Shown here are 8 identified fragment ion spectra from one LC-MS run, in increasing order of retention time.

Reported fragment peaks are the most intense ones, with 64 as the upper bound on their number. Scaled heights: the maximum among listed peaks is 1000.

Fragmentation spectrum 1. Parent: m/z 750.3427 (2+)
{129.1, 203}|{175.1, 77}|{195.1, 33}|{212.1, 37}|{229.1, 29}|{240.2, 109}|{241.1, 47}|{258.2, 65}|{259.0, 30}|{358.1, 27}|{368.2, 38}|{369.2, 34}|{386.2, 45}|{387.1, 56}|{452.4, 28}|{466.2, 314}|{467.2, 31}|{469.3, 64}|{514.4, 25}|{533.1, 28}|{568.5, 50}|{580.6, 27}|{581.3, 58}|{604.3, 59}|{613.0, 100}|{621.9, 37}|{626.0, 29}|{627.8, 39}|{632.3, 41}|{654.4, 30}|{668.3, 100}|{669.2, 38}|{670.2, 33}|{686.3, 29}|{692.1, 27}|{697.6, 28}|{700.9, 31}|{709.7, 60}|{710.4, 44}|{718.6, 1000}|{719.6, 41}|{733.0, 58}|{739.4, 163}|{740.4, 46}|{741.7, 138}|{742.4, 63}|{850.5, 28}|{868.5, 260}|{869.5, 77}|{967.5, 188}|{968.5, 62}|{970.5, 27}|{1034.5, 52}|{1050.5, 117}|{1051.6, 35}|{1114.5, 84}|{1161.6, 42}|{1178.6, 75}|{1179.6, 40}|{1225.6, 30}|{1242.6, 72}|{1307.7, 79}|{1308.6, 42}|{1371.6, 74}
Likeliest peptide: KEQM[+15.9949]VEASDGYAR
Probability correct: 99%
Elemental formula: C61H98N18O24S; Explained intensity: 50%; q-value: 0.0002; Order taken from the database: G10-A12
Marked peaks: [(466.2, "y4"), (868.5, "y8"), (967.5, "y9"), (739.4, "y7"), (741.7, "p-H2O++"), (240.2, "b2-H2O"), (613.0, "y11-H2O++"), (668.3, "y6"), (1114.5, "y10"), (1307.7, "b12-H2O"), (175.1, "y1"), (869.5, "y8 M+1"), (1371.6, "y12"), (1242.6, "y11"), (258.2, "b2"), (968.5, "y9 M+1"), (604.3, "a5"), (581.3, "y5"), (1034.5, "b9"), (740.4, "y7 M+1"), (386.2, "b3"), (632.3, "b5"), (669.2, "y6 M+1"), (368.2, "b3-H2O"), (621.9, "y11++"), (467.2, "y4 M+1"), (1225.6, "y11-NH3"), (686.3, "y12++"), (229.1, "y2-NH3"), (850.5, "y8-H2O")]

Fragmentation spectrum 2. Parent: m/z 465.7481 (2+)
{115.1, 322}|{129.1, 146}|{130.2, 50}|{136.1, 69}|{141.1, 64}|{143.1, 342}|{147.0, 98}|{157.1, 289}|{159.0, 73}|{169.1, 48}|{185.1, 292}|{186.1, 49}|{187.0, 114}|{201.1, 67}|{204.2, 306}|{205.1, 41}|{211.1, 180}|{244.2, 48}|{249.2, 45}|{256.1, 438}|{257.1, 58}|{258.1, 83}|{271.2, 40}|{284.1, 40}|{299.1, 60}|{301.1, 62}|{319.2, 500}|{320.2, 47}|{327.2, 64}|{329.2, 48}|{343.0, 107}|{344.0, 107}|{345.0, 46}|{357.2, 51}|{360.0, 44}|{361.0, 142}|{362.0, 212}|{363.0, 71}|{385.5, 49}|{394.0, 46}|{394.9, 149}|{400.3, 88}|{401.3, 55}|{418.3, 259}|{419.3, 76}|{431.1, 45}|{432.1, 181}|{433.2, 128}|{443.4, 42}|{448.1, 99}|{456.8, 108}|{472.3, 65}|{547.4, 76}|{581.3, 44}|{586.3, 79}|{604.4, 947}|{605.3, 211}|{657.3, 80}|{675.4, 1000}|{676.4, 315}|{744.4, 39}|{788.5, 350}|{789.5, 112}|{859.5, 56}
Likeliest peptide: AALAGEVDGK
Probability correct: 99%
Elemental formula: C39H67N11O15; Explained intensity: 64%; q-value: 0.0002; Order taken from the database: none
Marked peaks: [(675.4, "y7"), (604.4, "y6"), (319.2, "y3"), (256.1, "b3"), (788.5, "y8"), (143.1, "b2"), (115.1, "a2"), (676.4, "y7 M+1"), (204.2, "y2"), (418.3, "y4"), (605.3, "y6 M+1"), (394.9, "y8++"), (129.1, "y1-H2O"), (789.5, "y8 M+1"), (456.8, "p-H2O++"), (147.0, "y1"), (400.3, "y4-H2O"), (657.3, "y7-H2O"), (586.3, "y6-H2O"), (419.3, "y4 M+1"), (547.4, "y5"), (327.2, "b4"), (859.5, "y9")]

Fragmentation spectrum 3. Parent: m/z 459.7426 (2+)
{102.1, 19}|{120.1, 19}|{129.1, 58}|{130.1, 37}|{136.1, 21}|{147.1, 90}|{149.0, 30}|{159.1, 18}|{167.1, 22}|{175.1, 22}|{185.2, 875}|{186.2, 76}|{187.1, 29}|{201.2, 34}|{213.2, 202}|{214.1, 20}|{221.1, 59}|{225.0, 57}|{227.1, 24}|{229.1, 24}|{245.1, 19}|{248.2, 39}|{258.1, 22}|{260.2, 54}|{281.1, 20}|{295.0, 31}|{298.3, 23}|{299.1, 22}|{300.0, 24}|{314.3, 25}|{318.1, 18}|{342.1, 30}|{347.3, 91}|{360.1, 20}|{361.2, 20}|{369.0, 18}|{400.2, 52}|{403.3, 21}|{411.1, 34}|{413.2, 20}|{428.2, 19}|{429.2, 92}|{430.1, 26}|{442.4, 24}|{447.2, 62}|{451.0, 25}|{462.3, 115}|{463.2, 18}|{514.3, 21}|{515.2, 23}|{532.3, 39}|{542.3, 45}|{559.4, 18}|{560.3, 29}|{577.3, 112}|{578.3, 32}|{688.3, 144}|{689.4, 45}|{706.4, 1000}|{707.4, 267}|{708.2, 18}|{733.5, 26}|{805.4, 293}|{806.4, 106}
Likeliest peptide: LVEDDSIK
Probability correct: 99%
Elemental formula: C39H67N9O16; Explained intensity: 74%; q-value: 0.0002; Order taken from the database: none
Marked peaks: [(706.4, "y6"), (185.2, "a2"), (805.4, "y7"), (707.4, "y6 M+1"), (213.2, "b2"), (688.3, "y6-H2O"), (462.3, "y4"), (577.3, "y5"), (806.4, "y7 M+1"), (429.2, "a4"), (347.3, "y3"), (147.1, "y1"), (129.1, "y1-H2O"), (260.2, "y2"), (578.3, "y5 M+1"), (342.1, "b3"), (560.3, "y5-NH3"), (314.3, "a3"), (403.3, "y7++"), (463.2, "y4 M+1")]

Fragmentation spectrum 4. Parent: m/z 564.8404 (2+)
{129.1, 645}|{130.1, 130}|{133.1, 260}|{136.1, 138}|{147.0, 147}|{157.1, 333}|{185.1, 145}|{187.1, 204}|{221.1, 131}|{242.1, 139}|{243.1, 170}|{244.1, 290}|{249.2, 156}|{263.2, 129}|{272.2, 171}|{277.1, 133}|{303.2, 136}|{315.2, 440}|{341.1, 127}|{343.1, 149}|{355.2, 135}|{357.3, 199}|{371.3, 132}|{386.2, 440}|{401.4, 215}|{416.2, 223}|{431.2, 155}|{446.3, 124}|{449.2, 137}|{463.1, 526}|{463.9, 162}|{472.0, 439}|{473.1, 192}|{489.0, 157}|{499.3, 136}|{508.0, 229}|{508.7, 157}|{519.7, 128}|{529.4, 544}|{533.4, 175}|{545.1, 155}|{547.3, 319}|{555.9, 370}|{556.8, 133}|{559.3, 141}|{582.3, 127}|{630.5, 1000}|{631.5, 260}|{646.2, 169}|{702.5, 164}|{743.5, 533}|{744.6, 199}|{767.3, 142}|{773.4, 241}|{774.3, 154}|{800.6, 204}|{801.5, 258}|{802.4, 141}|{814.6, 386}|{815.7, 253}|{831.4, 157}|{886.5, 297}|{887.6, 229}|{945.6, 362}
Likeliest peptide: ADQAITILRK
Probability correct: 99%
Elemental formula: C49H89N15O15; Explained intensity: 42%; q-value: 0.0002; Order taken from the database: A1-D2, R9-K10
Marked peaks: [(630.5, "y5"), (129.1, "y1-H2O"), (529.4, "y4"), (743.5, "y6"), (315.2, "b3"), (386.2, "b4"), (472.0, "y8++"), (814.6, "y7"), (555.9, "p-H2O++"), (631.5, "y5 M+1"), (815.7, "y7 M+1"), (416.2, "y3"), (187.1, "b2"), (744.6, "y6 M+1"), (303.2, "y2"), (499.3, "b5"), (582.3, "b6-H2O")]

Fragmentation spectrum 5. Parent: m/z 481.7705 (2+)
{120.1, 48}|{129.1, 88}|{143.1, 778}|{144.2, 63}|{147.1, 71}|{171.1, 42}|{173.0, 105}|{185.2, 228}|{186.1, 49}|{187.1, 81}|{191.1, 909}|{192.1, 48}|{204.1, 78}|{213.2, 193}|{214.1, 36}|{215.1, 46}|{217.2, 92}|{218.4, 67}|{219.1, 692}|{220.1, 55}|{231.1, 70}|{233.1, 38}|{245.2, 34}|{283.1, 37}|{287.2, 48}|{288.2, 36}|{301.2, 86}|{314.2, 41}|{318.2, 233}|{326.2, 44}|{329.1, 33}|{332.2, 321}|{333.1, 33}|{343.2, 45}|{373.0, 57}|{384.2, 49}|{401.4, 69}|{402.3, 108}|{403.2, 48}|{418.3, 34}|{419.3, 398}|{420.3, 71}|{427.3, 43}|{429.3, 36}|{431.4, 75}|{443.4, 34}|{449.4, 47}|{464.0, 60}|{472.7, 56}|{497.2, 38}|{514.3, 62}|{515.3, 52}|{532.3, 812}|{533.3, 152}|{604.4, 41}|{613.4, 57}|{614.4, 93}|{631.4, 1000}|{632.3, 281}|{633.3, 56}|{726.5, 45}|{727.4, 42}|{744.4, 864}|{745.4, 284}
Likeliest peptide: SMIVLTNGK
Probability correct: 99%
Elemental formula: C41H75N11O13S; Explained intensity: 69%; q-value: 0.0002; Order taken from the database: S1-M2
Marked peaks: [(631.4, "y6"), (191.1, "a2"), (744.4, "y7"), (532.3, "y5"), (219.1, "b2"), (419.3, "y4"), (332.2, "b3"), (745.4, "y7 M+1"), (632.3, "y6 M+1"), (318.2, "y3"), (533.3, "y5 M+1"), (402.3, "y4-NH3"), (614.4, "y6-NH3"), (129.1, "y1-H2O"), (301.2, "y3-NH3"), (187.1, "y2-NH3"), (204.1, "y2"), (431.4, "b4"), (420.3, "y4 M+1"), (147.1, "y1"), (514.3, "y5-H2O"), (613.4, "y6-H2O"), (726.5, "y7-H2O"), (314.2, "b3-H2O")]

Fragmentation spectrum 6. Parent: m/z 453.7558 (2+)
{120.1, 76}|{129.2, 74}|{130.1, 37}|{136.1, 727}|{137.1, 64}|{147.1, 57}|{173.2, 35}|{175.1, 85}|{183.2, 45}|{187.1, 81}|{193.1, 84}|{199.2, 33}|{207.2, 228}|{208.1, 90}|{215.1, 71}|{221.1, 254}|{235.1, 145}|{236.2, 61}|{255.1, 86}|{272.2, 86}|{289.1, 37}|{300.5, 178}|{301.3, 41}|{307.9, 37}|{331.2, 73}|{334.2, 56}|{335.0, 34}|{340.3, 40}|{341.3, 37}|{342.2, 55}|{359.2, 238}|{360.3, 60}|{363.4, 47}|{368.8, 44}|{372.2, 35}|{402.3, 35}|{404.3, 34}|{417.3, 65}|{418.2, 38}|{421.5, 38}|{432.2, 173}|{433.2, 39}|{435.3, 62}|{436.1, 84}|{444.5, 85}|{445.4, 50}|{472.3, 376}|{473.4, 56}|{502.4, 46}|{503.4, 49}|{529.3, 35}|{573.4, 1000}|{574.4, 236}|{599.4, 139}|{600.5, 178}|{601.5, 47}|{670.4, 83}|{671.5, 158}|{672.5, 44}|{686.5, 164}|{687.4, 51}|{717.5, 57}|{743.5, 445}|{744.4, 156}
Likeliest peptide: YGITISPR
Probability correct: 99%
Elemental formula: C41H67N11O12; Explained intensity: 49%; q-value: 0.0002; Order taken from the database: none
Marked peaks: [(573.4, "y5"), (743.5, "y7"), (472.3, "y4"), (221.1, "b2"), (359.2, "y3"), (574.4, "y5 M+1"), (686.5, "y6"), (744.4, "y7 M+1"), (272.2, "y2"), (255.1, "y2-NH3"), (175.1, "y1"), (193.1, "a2"), (417.3, "b4-H2O"), (435.3, "b4"), (360.3, "y3 M+1"), (473.4, "y4 M+1"), (334.2, "b3"), (342.2, "y3-NH3"), (687.4, "y6 M+1")]

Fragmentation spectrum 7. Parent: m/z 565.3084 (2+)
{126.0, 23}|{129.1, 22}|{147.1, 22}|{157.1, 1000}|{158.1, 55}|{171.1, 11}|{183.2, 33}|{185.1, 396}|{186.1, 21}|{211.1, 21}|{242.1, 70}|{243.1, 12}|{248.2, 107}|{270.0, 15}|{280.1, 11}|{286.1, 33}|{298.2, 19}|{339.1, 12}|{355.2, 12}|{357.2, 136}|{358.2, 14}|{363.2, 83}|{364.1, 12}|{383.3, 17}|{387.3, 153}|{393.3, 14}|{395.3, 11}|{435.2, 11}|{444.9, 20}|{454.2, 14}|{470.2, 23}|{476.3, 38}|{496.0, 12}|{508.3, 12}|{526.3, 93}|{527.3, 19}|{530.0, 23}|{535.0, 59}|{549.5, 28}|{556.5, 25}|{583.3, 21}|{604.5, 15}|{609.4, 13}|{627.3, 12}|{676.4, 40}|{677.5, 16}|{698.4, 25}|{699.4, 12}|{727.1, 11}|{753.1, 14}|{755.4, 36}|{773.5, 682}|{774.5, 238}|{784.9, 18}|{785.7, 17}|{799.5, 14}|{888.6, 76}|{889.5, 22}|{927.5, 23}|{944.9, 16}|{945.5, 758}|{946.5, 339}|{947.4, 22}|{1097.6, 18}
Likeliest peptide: AIGDPLSIDTK
Probability correct: 99%
Elemental formula: C49H84N12O18; Explained intensity: 85%; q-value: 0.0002; Order taken from the database: L6-S7
Marked peaks: [(157.1, "a2"), (945.5, "y9"), (773.5, "y7"), (185.1, "b2"), (946.5, "y9 M+1"), (774.5, "y7 M+1"), (387.3, "y7++"), (357.2, "b4"), (248.2, "y2"), (363.2, "y3"), (888.6, "y8"), (242.1, "b3"), (676.4, "y6"), (476.3, "y4"), (755.4, "y7-H2O"), (549.5, "b6-H2O"), (556.5, "p-H2O++"), (927.5, "y9-H2O"), (530.0, "y10++"), (889.5, "y8 M+1"), (129.1, "y1-H2O"), (147.1, "y1"), (444.9, "y8++"), (677.5, "y6 M+1"), (358.2, "b4 M+1"), (454.2, "b5"), (364.1, "y3 M+1")]

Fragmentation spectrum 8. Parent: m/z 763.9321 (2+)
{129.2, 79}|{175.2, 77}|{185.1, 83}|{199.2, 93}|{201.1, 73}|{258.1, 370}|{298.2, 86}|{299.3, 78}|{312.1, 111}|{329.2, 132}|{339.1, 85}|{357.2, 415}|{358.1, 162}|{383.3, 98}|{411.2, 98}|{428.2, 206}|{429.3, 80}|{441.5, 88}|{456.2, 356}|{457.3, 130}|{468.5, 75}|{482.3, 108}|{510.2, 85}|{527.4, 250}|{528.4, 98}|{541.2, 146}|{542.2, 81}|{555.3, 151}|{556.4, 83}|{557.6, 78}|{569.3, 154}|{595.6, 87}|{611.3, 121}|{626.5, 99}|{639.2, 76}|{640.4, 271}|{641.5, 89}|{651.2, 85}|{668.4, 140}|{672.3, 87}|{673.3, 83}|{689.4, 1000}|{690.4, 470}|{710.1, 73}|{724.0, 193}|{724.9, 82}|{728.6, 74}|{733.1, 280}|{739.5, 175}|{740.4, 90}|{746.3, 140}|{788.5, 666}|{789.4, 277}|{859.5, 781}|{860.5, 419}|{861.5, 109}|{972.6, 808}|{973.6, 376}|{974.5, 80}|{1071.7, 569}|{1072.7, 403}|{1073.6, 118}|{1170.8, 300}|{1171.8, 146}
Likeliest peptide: GAEVVVLAVPSQTTR
Probability correct: 99%
Elemental formula: C66H115N19O22; Explained intensity: 70%; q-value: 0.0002; Order taken from the database: G1-A2, P10-T14
Marked peaks: [(689.4, "y6"), (972.6, "y9"), (859.5, "y8"), (788.5, "y7"), (1071.7, "y10"), (690.4, "y6 M+1"), (860.5, "y8 M+1"), (357.2, "b4"), (1072.7, "y10 M+1"), (973.6, "y9 M+1"), (258.1, "b3"), (456.2, "b5"), (1170.8, "y11"), (789.4, "y7 M+1"), (640.4, "a7"), (527.4, "a6"), (428.2, "a5"), (739.5, "b8"), (555.3, "b6"), (1171.8, "y11 M+1"), (668.4, "b7"), (329.2, "a4"), (457.3, "b5 M+1"), (740.4, "b8 M+1"), (672.3, "y6-NH3"), (129.2, "b2"), (175.2, "y1")]

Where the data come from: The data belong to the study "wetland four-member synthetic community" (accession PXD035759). Conditions of this sample: organism: Ruminiclostridium cellulolyticum + Desulfovibrio vulgaris + Methanospirillum hungatei + Methanosaeta concilii; strain: H10 + Hildenborough + JF-1 + GP6; material: cells (quad-culture cell pellet); medium: modified VM medium with 10 g/L cellulose. The sample was digested using trypsin. Spectra were recorded on LTQ Orbitrap Elite using HCD fragmentation. MS2 resolution: low (0.5 m/z tolerance).